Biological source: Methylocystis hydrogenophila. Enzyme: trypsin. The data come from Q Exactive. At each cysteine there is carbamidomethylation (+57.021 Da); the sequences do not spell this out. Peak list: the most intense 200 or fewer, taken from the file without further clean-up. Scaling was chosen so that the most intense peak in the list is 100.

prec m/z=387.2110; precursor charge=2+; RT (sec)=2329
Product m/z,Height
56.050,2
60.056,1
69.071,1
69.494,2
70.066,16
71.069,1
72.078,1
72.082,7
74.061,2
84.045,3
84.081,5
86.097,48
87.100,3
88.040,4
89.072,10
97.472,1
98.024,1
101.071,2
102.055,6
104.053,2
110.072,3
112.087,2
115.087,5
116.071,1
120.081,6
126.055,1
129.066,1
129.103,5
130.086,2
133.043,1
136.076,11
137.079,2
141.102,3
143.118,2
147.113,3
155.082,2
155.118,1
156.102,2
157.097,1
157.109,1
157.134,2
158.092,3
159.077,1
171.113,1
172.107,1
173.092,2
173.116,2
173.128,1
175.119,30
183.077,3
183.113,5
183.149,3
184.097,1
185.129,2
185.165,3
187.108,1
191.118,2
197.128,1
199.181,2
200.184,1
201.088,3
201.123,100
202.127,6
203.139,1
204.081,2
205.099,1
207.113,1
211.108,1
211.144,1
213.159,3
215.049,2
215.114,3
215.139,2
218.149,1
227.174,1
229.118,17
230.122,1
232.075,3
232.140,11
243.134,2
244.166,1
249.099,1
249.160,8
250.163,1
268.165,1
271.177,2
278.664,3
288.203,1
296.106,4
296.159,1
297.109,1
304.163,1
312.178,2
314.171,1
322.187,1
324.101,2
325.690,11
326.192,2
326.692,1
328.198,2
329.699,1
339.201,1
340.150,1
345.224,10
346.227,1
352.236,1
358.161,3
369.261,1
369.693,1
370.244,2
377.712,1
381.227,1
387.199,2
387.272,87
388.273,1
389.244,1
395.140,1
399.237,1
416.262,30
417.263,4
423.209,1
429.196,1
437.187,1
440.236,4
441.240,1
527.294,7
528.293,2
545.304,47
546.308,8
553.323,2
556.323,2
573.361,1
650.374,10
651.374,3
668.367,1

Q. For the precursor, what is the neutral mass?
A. Applying (m/z − 1.00728) × 2 yields 772.407 Da.

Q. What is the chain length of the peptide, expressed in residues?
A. Peptide length = 7 residues.

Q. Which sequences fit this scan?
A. DLEALGR (high, 98%)

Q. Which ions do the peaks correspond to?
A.
ion	m/z
Imm-E-H2O	84.045
Imm-L/I	86.097
Imm-L/I 13C	87.100
a1	88.040
Imm-E	102.055
Imm-R-NH3	112.087
internal LG-CO	143.118
y1-H2O	157.109
internal AL-CO	157.134
y1-NH3	158.092
internal LG	171.113
internal EA-CO	173.092
y1	175.119
internal EA-H2O	183.077
internal AL	185.129
internal EA	201.088
a2	201.123
a2 13C	202.127
b2-H2O	211.108
y2-NH3	215.114
internal LE-CO	215.139
b2	229.118
b2 13C	230.122
y2	232.140
internal LE	243.134
internal LEA-H2O	296.159
internal LEA	314.171
y3-NH3	328.198
y6++	329.699
b3-H2O	340.150
y3	345.224
y3 13C	346.227
b3	358.161
y4-NH3	399.237
y4	416.262
y4 13C	417.263
b4	429.196
y5-H2O	527.294
y5-H2O 13C	528.293
y5	545.304
y5 13C	546.308